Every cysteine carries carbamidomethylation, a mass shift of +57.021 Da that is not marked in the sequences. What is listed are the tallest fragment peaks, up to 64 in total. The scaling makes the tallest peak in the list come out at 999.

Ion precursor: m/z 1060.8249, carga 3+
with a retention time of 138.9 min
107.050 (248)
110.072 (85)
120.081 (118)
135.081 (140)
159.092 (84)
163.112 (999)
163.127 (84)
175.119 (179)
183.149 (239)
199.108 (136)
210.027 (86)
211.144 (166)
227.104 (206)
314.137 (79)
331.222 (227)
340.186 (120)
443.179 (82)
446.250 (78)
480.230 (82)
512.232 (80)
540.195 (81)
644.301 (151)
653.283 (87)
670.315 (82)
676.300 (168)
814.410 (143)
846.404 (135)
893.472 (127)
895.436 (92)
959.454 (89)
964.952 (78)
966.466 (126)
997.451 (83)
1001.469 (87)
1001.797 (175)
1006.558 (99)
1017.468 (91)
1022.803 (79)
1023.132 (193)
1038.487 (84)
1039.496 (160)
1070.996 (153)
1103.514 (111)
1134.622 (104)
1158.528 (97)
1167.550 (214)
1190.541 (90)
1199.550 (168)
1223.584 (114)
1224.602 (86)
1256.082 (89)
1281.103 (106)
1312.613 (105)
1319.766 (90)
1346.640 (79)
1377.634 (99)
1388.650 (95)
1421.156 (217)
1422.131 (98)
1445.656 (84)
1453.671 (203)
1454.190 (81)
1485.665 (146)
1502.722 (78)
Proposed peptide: LPESENLQEFWDN(deam)LIGGVDM(ox)VTDDDRR
Certainty: 0.45
Precursor neutral mass: 3179.453 Da
Peak labels:
107.050 (248) [unassigned]
110.072 (85) [unassigned]
120.081 (118) [immonium F]
135.081 (140) [unassigned]
159.092 (84) [immonium W]
163.112 (999) [unassigned]
163.127 (84) [unassigned]
175.119 (179) [y1]
183.149 (239) [a2]
199.108 (136) [unassigned]
210.027 (86) [unassigned]
211.144 (166) [b2]
227.104 (206) [unassigned]
314.137 (79) [int(PES)]
331.222 (227) [y2]
340.186 (120) [b3]
443.179 (82) [int(PESE)]
446.250 (78) [y3]
480.230 (82) [y8-CH4SO(2+)]
512.232 (80) [y8(2+)]
540.195 (81) [unassigned]
644.301 (151) [unassigned]
653.283 (87) [b6-NH3]
670.315 (82) [b6]
676.300 (168) [y5]
814.410 (143) [unassigned]
846.404 (135) [unassigned]
893.472 (127) [unassigned]
895.436 (92) [unassigned]
959.454 (89) [y8-CH4SO]
964.952 (78) [unassigned]
966.466 (126) [unassigned]
997.451 (83) [y17(2+)]
1001.469 (87) [unassigned]
1001.797 (175) [unassigned]
1006.558 (99) [unassigned]
1017.468 (91) [unassigned]
1022.803 (79) [unassigned]
1023.132 (193) [y26(3+)]
1038.487 (84) [unassigned]
1039.496 (160) [parent-CH4SO(3+)]
1070.996 (153) [y18(2+)]
1103.514 (111) [unassigned]
1134.622 (104) [unassigned]
1158.528 (97) [unassigned]
1167.550 (214) [unassigned]
1190.541 (90) [y20-H2O(2+)]
1199.550 (168) [y20(2+)]
1223.584 (114) [unassigned]
1224.602 (86) [unassigned]
1256.082 (89) [y21(2+)]
1281.103 (106) [unassigned]
1312.613 (105) [unassigned]
1319.766 (90) [unassigned]
1346.640 (79) [unassigned]
1377.634 (99) [y23(2+)]
1388.650 (95) [unassigned]
1421.156 (217) [y24(2+)]
1422.131 (98) [unassigned]
1445.656 (84) [unassigned]
1453.671 (203) [y25-CH4SO(2+)]
1454.190 (81) [unassigned]
1485.665 (146) [y25(2+)]
1502.722 (78) [unassigned]

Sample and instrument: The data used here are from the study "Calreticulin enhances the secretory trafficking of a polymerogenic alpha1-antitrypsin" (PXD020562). Species: Homo sapiens. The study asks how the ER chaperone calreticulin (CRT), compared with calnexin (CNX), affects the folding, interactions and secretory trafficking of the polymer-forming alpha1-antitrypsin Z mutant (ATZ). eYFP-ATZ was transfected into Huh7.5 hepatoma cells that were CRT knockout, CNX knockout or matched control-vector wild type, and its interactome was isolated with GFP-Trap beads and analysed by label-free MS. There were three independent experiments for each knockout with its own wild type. Conditions of this sample: strain: Huh7.5; material: hepatoma cells; treatment: transfected with eYFP-ATZ; extract: GFP-Trap pull-down of eYFP-ATZ. Digested with trypsin. Peptide fragmentation: HCD.